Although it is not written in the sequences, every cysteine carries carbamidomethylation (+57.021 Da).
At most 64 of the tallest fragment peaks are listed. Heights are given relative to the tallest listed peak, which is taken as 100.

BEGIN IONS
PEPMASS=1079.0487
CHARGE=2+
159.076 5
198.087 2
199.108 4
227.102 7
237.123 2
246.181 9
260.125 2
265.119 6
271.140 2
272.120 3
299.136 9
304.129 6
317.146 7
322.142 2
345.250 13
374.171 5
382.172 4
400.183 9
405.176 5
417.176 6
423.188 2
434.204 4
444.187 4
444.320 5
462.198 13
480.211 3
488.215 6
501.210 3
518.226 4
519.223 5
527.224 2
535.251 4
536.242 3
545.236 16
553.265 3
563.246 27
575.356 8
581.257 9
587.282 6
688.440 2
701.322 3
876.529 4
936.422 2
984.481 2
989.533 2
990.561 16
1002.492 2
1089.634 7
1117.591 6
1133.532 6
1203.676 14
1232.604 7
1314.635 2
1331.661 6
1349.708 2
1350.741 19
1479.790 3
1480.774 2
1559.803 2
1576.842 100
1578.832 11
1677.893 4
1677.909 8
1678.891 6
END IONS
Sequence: GTGTYTPEFNVNSTIMVVVK
Certainty: confident
PTMs: none; Error: +0.2 ppm; Share of listed intensity explained: 73%; Cleavages seen: 15 of 19; Source protein: Nitrogen regulatory protein P-II (NVIE_014550, A0A060HQ70); Protein positions: 49-68; Precursor neutral mass: 2156.083 Da
Fragment annotation: b2 at 159.08; b3-H2O at 198.09; internal TP at 199.11; internal PE at 227.10; internal TY-CO at 237.12; y2 at 246.18; internal TGT at 260.13; internal TY at 265.12; b4-H2O at 299.14; internal GTY-H2O at 304.13; b4 at 317.15; internal GTY at 322.14; y3 at 345.25; internal PEF at 374.17; internal TGTY at 423.19; y4 at 444.32; b5-H2O at 462.20; b5 at 480.21; internal PEFN at 488.22; a6 at 553.27; b6-H2O at 563.25; y5 at 575.36; b6 at 581.26; internal PEFNV at 587.28; y6 at 688.44; internal PEFNVN at 701.32; y8 at 876.53; b9-H2O at 936.42; y9 at 990.56; y10 at 1089.63; y11 at 1203.68; y12 at 1350.74; y13 at 1479.79; y14-NH3 at 1559.80; y14 at 1576.84; y15 at 1677.89; y15 13C at 1678.89

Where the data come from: Source species: Nitrososphaera viennensis EN76. Experimental condition: strain: EN76; material: cells; treatment: copper limitation (TETA chelator); time: 13 days; extract: TRIzol protein extract. Protease used: trypsin. Note that the instrument was Q Exactive Plus. Fragment peaks have been charge-reduced to 1+ wherever their charge could be determined.